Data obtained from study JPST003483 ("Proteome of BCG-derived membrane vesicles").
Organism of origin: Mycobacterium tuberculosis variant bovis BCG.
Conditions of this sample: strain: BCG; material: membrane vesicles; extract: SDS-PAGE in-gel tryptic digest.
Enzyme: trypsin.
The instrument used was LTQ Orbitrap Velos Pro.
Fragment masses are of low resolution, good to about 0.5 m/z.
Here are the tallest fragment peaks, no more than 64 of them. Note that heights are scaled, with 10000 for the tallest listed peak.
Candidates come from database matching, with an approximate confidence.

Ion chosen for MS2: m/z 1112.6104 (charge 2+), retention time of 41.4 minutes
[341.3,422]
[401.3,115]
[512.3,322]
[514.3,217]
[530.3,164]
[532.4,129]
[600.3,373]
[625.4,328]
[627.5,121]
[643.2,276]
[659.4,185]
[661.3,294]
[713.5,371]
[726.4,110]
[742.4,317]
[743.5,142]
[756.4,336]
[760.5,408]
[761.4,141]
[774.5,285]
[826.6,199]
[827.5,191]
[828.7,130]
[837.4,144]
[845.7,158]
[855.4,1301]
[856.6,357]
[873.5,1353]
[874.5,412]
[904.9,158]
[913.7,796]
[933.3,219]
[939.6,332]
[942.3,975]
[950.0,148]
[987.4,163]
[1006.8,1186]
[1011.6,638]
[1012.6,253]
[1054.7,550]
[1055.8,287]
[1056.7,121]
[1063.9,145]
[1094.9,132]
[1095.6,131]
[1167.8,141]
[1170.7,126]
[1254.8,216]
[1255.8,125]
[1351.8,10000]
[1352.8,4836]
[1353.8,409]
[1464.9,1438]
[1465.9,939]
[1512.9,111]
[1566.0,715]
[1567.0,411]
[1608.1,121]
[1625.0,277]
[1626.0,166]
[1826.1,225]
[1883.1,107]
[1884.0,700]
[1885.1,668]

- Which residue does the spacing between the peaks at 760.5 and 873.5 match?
  Gap: 113.0 | Match: leucine or isoleucine (L/I) | Residue mass: 113.1

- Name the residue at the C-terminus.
  The residue is lysine (K).

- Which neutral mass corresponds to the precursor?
  2223.206 Da = 2 × (m/z − 1.00728).

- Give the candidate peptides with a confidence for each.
  IVEGPYTLPSLDLLISGDPPK
Confidence in the match: 0.99
Could also be: none

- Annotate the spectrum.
  341.3 is y3 | 600.3 is y6 | 659.4 is b6 | 713.5 is y7 | 742.4 is b7-H2O | 743.5 is b7-H2O 13C | 760.5 is b7 | 761.4 is b7 13C | 774.5 is y15-H2O^2 | 855.4 is b8-H2O | 856.6 is b8-H2O 13C | 873.5 is b8 | 874.5 is b8 13C | 913.7 is y17^2 | 939.6 is y9 | 942.3 is y18^2 | 1006.8 is y19^2 | 1054.7 is y10 | 1055.8 is y10 13C | 1170.7 is b11 | 1254.8 is y12 | 1255.8 is y12 13C | 1351.8 is y13 | 1352.8 is y13 13C | 1464.9 is y14 | 1465.9 is y14 13C | 1566.0 is y15 | 1567.0 is y15 13C | 1625.0 is b15 | 1626.0 is b15 13C | 1826.1 is y17 | 1884.0 is b18 | 1885.1 is b18 13C

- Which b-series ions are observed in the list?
  b6, b7, b8, b11, b15 and b18.

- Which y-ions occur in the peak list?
  y3, y6, y7, y9, y10, y12, y13, y14, y15, y17, y18 and y19.

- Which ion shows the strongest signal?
  That peak, m/z 1351.8, is y13: the last 13 residues (PSLDLLISGDPPK), charge 1+.